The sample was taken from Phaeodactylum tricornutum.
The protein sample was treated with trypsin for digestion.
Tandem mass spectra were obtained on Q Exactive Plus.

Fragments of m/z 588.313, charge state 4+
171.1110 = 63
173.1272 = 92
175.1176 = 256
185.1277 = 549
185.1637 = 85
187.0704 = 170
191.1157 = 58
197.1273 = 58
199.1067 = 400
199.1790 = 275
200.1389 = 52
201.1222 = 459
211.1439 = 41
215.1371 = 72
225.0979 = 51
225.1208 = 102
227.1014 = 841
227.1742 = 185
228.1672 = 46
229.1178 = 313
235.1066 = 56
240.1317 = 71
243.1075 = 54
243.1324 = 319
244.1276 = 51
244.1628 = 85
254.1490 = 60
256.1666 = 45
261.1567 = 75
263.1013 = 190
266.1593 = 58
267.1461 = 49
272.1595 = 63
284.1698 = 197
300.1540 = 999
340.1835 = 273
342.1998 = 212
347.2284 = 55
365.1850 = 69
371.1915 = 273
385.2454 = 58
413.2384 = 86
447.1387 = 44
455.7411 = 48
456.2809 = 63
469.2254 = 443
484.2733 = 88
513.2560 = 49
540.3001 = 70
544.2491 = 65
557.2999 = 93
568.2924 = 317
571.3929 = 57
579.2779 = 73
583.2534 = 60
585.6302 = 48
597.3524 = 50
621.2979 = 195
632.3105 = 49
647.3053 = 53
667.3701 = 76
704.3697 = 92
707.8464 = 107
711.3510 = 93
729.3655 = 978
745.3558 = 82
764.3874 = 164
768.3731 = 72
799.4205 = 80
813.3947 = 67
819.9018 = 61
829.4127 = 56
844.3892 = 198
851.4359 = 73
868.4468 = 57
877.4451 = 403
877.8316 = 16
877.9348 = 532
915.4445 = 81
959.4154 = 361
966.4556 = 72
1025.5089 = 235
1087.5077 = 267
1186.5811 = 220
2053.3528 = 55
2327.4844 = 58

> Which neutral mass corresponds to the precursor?
2349.223 Da. Working: subtract the proton mass 1.00728 from the m/z, then multiply by 4.

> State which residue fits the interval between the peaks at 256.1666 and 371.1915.
The gap is 115.0249, which matches aspartate (D), residue mass 115.0269.

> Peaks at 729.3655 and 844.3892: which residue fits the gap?
Observed 115.0237, residue mass 115.0269, matched to aspartate (D).

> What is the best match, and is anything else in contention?
AIADLLPEIEVVKDDPFNSHK
Confidence: 0.99

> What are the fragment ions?
| m/z | ion |
|---|---|
| 185.13 | b2 |
| 228.17 | a3 |
| 256.17 | b3 |
| 266.16 | y2-H2O |
| 267.15 | y2-NH3 |
| 284.17 | y2 |
| 300.15 | IAD internal |
| 340.18 | LPE internal |
| 342.20 | DLL internal |
| 365.19 | y6^2 |
| 371.19 | b4 |
| 413.24 | IADL internal |
| 456.28 | a5 |
| 469.23 | PEIE internal |
| 484.27 | b5 |
| 568.29 | PEIEV internal |
| 597.35 | b6 |
| 632.31 | y5 |
| 707.85 | y12^2 |
| 711.35 | y6-H2O |
| 729.37 | y6 |
| 764.39 | y13^2 |
| 819.90 | y14-H2O^2 |
| 844.39 | y7 |
| 851.44 | b16-NH3^2 |
| 877.45 | y15^2 |
| 959.42 | y8 |
| 1025.51 | b19-NH3^2 |
| 1087.51 | y9 |
| 1186.58 | y10 |

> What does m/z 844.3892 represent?
m/z: 844.3892 | Ion: y7 | Description: the last 7 residues (DPFNSHK), charge 1+

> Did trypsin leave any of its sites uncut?
The peptide has 1, after K13.